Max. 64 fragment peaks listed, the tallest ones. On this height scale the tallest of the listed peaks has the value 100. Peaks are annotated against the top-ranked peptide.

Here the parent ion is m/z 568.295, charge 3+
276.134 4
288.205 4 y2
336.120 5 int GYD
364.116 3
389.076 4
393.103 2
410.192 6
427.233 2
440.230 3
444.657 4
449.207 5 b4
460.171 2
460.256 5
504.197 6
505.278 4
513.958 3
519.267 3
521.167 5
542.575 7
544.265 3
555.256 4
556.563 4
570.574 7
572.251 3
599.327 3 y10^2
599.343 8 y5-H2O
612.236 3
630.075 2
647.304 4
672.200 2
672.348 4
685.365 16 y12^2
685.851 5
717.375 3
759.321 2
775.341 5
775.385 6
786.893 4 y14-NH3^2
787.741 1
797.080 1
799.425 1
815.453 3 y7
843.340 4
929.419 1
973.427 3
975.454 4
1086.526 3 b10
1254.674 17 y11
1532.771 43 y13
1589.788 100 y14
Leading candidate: IGYDGPREPTLDTLR
Reliability: very high, 99%
PTMs: none
Calculated monoisotopic mass: 1701.8686 Da
Explained intensity: 61%
Species: Caulobacter vibrioides
Observed mass: 1701.863 Da
Residues whose order the peaks leave open: P6-E8, P9-T10, L11-T13, L14-R15

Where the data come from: Organism: Caulobacter vibrioides NA1000. Sample details: strain: NA1000; material: whole cells. Proteins were subjected to digestion with trypsin. The mass spectrometer used for acquisition was timsTOF Pro.